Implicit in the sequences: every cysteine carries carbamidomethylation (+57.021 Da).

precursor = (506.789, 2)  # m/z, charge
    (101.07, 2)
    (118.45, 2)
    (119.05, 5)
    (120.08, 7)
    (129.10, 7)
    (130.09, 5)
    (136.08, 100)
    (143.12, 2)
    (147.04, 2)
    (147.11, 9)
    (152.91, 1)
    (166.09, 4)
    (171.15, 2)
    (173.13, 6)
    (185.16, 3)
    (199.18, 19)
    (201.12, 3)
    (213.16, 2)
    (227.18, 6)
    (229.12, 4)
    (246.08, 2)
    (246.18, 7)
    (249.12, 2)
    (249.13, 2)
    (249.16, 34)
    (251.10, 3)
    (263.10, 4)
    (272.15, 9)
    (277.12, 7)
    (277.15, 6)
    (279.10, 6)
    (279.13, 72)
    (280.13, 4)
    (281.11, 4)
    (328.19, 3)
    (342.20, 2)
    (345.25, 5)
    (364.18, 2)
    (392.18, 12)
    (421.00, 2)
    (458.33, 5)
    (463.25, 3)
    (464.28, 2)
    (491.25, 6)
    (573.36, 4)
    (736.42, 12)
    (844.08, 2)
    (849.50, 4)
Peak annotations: 129.10 [y1-H2O] | 130.09 [y1-NH3] | 136.08 [immonium Y] | 147.11 [y1] | 185.16 [internal IV-CO] | 201.12 [internal DI-CO] | 213.16 [internal IV] | 229.12 [internal DI] | 246.18 [y2] | 249.16 [a2] | 251.10 [internal YD-CO] | 277.15 [b2] | 279.10 [internal YD] | 328.19 [internal DIV] | 345.25 [y3] | 392.18 [internal LYD] | 458.33 [y4] | 491.25 [internal YDIV] | 573.36 [y5] | 736.42 [y6] | 849.50 [y7]
Suggested sequence: YLYDIVVK [confident, 99%]
Backbone bonds with an ion: 7 of 7; Neutral mass: 1011.563 Da; Stretches of unproven order: none

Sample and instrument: Protein cleavage by trypsin. Setup: Q Exactive HF, HCD.